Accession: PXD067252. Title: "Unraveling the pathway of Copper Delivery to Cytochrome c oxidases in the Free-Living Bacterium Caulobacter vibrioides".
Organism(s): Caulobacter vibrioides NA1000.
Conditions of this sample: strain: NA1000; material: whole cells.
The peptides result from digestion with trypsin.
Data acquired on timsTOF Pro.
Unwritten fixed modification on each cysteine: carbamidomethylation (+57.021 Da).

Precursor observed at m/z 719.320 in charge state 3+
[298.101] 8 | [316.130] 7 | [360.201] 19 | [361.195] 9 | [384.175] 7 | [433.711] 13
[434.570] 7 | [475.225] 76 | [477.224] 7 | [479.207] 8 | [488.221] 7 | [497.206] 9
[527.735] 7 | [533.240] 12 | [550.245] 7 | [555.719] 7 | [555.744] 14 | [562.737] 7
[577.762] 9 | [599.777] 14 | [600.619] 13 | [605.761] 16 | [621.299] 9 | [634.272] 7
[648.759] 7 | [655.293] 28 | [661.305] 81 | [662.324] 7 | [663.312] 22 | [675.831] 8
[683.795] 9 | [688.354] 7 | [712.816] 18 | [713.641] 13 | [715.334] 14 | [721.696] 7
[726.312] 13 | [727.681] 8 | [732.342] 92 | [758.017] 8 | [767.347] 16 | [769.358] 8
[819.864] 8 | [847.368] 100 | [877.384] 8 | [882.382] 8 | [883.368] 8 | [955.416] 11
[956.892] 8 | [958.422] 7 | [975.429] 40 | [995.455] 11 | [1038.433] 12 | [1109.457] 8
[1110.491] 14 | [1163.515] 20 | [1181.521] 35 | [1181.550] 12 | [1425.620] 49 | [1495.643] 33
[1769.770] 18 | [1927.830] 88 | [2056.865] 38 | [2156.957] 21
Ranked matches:
* VEGTPHSWTDAQDAWDQGR | confident
Monoisotopic mass: 2154.9355 Da
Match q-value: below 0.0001
From protein: phospholipase C (CCNA_03126, A0A0H3CCF7)
Ion assignments:
- 360.20: y3
- 475.23: y4
- 479.21: y8-H2O++
- 488.22: y8++
- 555.74: b10++
- 621.30: b6
- 655.29: b12++
- 661.31: y5
- 712.82: b13++
- 713.64: p-NH3+++
- 732.34: y6
- 847.37: y7
- 955.42: y17-H2O++
- 975.43: y8
- 995.46: b9
- 1110.49: b10
- 1163.52: b11-H2O
- 1181.52: b11
- 1495.64: b14
- 1769.77: y15
- 1927.83: y17
- 2056.87: y18